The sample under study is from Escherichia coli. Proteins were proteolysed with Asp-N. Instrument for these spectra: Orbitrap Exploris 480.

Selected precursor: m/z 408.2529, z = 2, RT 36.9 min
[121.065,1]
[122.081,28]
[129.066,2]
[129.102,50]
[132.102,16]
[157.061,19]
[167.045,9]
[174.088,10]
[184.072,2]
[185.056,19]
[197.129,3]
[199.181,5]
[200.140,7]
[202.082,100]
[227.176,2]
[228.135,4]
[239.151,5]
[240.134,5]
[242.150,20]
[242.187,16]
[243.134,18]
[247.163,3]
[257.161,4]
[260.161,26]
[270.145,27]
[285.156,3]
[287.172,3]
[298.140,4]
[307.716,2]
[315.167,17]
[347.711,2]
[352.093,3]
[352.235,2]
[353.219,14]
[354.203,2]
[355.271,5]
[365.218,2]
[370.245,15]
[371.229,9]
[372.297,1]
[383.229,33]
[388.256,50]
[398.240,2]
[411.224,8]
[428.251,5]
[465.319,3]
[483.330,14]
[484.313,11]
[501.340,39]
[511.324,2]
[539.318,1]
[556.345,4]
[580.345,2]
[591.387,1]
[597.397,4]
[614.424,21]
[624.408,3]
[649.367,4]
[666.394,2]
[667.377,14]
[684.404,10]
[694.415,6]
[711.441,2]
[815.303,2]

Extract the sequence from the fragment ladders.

Precursor at m/z 408.2529 and 2+, hence neutral mass 814.491 Da.

The y series goes from the C-terminus, and its starting value is water plus a proton (19.018):
y1 132.102: +113.084 = L/I
y2 260.161: +128.059 = Q
y3 388.256: +128.095 = K
y4 501.340: +113.084 = L/I
y5 614.424: +113.084 = L/I
Subtracting the last y ion from MH+: 201.07 = a gap consistent with N + S

b series | from N-terminus | start H+ (1.007):
b2 202.082: +201.075 = a gap consistent with N + S
b3 315.167: +113.085 = L/I
b4 428.251: +113.084 = L/I
b5 556.345: +128.094 = K
b6 684.404: +128.059 = Q
Step from the last b ion to MH+ less water: 113.08 = L/I

Sequence with mass gaps: <gap 201.075>LLKQL. L = Leu or Ile.

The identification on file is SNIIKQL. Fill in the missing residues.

201.075 Da is SN, whose residues add up to 201.075.
Whole peptide: calculated 814.491 Da, measured 814.491.

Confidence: high, 99%
Assignments: [(132.102, "y1 +L"), (260.161, "y2 +Q"), (388.256, "y3 +K"), (501.340, "y4 +I"), (614.424, "y5 +I"), (307.716, "y5 2+"), (202.082, "b2 +SN"), (315.167, "b3 +I"), (428.251, "b4 +I"), (556.345, "b5 +K"), (684.404, "b6 +Q"), (242.150, "y2-H2O"), (243.134, "y2-NH3"), (370.245, "y3-H2O"), (371.229, "y3-NH3"), (483.330, "y4-H2O"), (484.313, "y4-NH3"), (597.397, "y5-NH3"), (711.441, "y6-NH3"), (184.072, "b2-H2O"), (185.056, "b2-NH3"), (298.140, "b3-NH3"), (411.224, "b4-NH3"), (539.318, "b5-NH3"), (666.394, "b6-H2O"), (667.377, "b6-NH3"), (174.088, "a2"), (287.172, "a3"), (199.181, "int II-CO"), (200.140, "int NI-CO"), (227.176, "int II"), (228.135, "int NI"), (242.187, "int IK"), (257.161, "int KQ"), (355.271, "int IIK")]